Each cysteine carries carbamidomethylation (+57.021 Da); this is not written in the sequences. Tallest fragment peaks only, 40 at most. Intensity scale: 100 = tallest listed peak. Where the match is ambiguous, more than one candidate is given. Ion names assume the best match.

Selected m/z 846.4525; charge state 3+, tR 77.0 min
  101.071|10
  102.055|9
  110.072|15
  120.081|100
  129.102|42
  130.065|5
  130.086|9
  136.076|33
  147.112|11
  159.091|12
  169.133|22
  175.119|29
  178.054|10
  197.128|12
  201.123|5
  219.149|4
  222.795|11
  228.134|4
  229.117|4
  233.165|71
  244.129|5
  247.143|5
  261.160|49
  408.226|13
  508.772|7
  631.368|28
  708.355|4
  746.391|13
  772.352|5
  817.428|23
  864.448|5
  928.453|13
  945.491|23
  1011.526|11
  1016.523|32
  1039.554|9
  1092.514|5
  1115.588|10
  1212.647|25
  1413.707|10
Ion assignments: 120.081 imm F | 233.165 a2 | 261.160 b2 | 1016.523 y9 | 175.119 y1 | 631.368 y5 | 1212.647 y11 | 945.491 y8 | 817.428 y7 | 169.133 PV-CO internal | 408.226 b3 | 746.391 y6 | 928.453 y8-NH3 | 197.128 PV internal | 159.091 imm W | 1011.526 b8 | 1413.707 y13 | 1115.588 y10 | 101.071 imm Q | 508.772 y9++ | 864.448 b7 | 247.143 FV internal | 244.129 DK internal | 219.149 FV-CO internal | 228.134 IN internal
Likeliest peptide: FLFVDKNFINSPVAQADWAAKR
Probability correct: 99%
Modified residues: none | Calculated mass: 2536.3227 Da | Taxon: Homo sapiens | Measured neutral mass: 2536.336 Da | Order not fixed by the main ion series: F1-L2, V4-N7, N10-S11, W18-K21

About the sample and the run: Sample origin: Homo sapiens. Sample conditions: material: colon tissue; method: LC-MS/MS, Q Exactive HF. Protein digestion was performed with trypsin. Acquired with HCD fragmentation.